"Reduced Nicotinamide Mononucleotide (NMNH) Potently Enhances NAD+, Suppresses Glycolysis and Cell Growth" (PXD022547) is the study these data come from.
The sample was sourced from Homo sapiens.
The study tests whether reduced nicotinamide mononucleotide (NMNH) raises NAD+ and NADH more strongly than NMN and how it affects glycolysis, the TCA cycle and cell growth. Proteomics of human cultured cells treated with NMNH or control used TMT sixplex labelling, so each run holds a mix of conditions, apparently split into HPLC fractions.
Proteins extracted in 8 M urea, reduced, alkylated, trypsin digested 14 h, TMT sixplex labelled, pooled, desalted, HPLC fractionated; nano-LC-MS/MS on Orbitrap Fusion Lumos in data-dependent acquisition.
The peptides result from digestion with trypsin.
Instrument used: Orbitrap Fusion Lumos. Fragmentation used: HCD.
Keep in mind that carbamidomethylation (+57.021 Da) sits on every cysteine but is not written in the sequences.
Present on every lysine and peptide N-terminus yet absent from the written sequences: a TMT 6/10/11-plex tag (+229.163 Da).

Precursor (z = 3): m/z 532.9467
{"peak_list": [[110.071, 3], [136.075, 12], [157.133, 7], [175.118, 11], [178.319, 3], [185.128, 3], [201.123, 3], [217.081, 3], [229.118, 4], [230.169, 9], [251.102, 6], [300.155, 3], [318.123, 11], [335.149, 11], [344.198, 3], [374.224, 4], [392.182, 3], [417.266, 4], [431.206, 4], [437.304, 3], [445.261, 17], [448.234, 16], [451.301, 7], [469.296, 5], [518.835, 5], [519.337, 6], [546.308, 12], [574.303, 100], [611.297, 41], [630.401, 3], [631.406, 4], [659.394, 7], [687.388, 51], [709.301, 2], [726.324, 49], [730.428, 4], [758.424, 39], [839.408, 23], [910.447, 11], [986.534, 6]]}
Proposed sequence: SGAELALDYLCR
Chance of being right: 0.99
Monoisotopic mass: 1595.8180 Da; Precursor mass error: +0.1 ppm; Intensity explained: 90%; Cleavages seen: 10 of 11; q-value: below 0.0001
Ion assignments: 136.075 is Imm-Y; 157.133 is int(LA-CO); 175.118 is y_1; 185.128 is int(LA); 201.123 is int(LD-CO); 229.118 is int(LD); 230.169 is intact tag; 300.155 is int(ALD); 318.123 is y_2-NH3; 335.149 is y_2; 374.224 is b_2; 392.182 is int(LDY); 417.266 is a_3; 431.206 is y_3-NH3; 445.261 is b_3; 448.234 is y_3; 546.308 is a_4; 574.303 is b_4; 611.297 is y_4; 659.394 is a_5; 687.388 is b_5; 709.301 is y_5-NH3; 726.324 is y_5; 730.428 is a_6; 758.424 is b_6; 839.408 is y_6; 910.447 is y_7; 986.534 is b_8